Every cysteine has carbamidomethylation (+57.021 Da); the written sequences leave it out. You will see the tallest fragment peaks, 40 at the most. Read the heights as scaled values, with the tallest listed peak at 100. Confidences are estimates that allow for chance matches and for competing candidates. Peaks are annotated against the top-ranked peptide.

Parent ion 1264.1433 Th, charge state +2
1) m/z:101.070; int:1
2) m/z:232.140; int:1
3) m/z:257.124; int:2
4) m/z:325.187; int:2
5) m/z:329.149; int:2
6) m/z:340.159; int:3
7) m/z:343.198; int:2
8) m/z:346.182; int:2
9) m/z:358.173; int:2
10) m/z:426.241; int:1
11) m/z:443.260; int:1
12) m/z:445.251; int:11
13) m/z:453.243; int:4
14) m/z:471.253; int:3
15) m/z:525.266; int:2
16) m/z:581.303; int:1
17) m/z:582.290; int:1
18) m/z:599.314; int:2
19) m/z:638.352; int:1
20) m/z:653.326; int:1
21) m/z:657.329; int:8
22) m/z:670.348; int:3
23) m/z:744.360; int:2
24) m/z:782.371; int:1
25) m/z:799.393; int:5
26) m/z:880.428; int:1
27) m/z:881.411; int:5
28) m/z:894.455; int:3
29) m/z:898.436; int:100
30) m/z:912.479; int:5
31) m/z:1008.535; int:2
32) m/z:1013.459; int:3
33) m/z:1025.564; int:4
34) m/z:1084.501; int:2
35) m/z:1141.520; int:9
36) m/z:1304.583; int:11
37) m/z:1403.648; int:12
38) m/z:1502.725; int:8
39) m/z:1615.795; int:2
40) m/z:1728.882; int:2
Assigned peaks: a2 at 101.070, y2 at 232.140, b3 at 257.124, internal-QTL-H2O at 325.187, b4-H2O at 340.159, internal-QTL at 343.198, y3 at 346.182, b4 at 358.173, a5 at 443.260, y4 at 445.251, b5-H2O at 453.243, b5 at 471.253, b6-H2O at 581.303, b6-NH3 at 582.290, b6 at 599.314, b7-NH3 at 653.326, y6 at 657.329, b7 at 670.348, y7 at 744.360, b8-NH3 at 782.371, b8 at 799.393, y9-H2O at 880.428, y9-NH3 at 881.411, b9-H2O at 894.455, y9 at 898.436, b9 at 912.479, b10-NH3 at 1008.535, y10 at 1013.459, b10 at 1025.564, y11 at 1084.501, y12 at 1141.520, y13 at 1304.583, y14 at 1403.648, y15 at 1502.725, y16 at 1615.795, y17 at 1728.882
ID: AGQTLQAELLVVYGADPGSPDVNGR, probability 99%
PTMs: none | Chemical formula: C109H175N31O38 | Calculated monoisotopic mass: 2526.2714 Da | Precursor mass error: +0.2 ppm | Backbone bonds with an ion: 19 of 24 | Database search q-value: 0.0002 | Observed mass: 2526.272 Da | Order not fixed by the main ion series: A1-Q3, P17-G18, P20-D21, G24-R25

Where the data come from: Peptides were produced with trypsin as the protease. The instrument was Orbitrap Fusion Lumos.